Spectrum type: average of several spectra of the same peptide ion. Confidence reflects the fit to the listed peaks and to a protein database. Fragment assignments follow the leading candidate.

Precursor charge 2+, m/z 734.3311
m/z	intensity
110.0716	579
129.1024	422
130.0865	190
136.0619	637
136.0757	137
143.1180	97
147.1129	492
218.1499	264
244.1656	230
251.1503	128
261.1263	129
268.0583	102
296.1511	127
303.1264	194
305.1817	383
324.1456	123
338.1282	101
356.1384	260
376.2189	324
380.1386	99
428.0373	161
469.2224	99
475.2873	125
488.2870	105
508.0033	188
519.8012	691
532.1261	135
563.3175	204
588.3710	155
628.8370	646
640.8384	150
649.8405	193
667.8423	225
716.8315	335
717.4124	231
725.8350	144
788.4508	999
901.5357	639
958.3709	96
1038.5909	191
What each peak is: y1 147.11; y2 218.15; y3 305.18; y4 376.22; y5 475.29; y6 588.37; y7 717.41; y8 788.45; y9 901.54; y10 1038.59; y10^2 519.80; y1-18 129.10; y1-17 130.09; internal HL 251.15; imm H 110.07
Candidate: N[Deamidated]M[Oxidation]S[Phospho]HLAELVASAK [98%]
Modified residues: deamidation on N1, oxidation on M2 and phosphorylation on S3; Molecular formula: C58H99N16O24PS; Calculated monoisotopic mass: 1466.6476 Da; Explained intensity: 54%; Cleavages seen: 10 of 12

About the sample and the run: The sample is from Escherichia coli. Fragmentation was done with HCD.